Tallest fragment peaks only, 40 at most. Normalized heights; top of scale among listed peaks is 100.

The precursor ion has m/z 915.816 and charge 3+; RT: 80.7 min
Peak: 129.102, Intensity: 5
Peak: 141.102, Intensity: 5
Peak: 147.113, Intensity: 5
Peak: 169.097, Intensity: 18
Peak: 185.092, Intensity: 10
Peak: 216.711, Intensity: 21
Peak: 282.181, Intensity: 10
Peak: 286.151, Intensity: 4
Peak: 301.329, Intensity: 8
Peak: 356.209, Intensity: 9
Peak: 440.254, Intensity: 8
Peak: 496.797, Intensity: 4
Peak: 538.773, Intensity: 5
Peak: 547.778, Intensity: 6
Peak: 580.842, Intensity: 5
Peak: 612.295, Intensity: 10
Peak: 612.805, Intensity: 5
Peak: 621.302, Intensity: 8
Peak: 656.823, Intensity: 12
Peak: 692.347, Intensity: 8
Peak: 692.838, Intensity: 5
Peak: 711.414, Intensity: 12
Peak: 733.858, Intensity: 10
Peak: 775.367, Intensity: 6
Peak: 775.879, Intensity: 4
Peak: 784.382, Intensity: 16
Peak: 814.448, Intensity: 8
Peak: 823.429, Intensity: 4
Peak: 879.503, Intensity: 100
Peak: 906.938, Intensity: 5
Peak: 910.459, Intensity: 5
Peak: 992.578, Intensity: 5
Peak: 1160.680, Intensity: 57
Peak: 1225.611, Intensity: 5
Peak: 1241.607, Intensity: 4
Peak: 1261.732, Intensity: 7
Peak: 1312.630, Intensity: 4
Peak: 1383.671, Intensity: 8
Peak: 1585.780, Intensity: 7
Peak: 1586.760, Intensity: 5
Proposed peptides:
* ERPPTELSTTEAATTPALPAPTLQPR - 90%
Modifications: none
Elemental formula: C119H197N33O41
Calculated mass: 2744.4345 Da
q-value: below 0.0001
Protein: Muscarinic acetylcholine receptor M4 (Chrm4, P32211)
Residues: 306-331
Taxon: Mus musculus
Precursor neutral mass: 2744.426 Da
Interpreted peaks:
y8+: 879.503
y11+: 1160.680
int PA: 169.097
b15-H2O++: 784.382
y6+: 711.414
b12++: 656.823
b11-H2O++: 612.295
b14-H2O++: 733.858
int PAL: 282.181
y6++: 356.209
y8++: 440.254
b13++: 692.347
b13+: 1383.671
b11++: 621.302
b15+: 1585.780
y12+: 1261.732
b10-H2O++: 547.778
y11++: 580.842
int PA-CO: 141.102
y9+: 992.578
b8+: 910.459
b2+: 286.151
b7+: 823.429
y9++: 496.797
b11+: 1241.607
b12+: 1312.630

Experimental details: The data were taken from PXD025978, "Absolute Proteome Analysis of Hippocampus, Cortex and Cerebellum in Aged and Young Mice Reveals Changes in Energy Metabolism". The specimen is from Mus musculus. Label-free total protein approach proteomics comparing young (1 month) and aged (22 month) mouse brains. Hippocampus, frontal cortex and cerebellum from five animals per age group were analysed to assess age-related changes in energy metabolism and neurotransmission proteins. Sample conditions: strain: C57BL/10J; extract: SDS lysate, MED FASP LysC and trypsin digest. Digestion protease: trypsin. Acquisition: HCD on Q Exactive HF.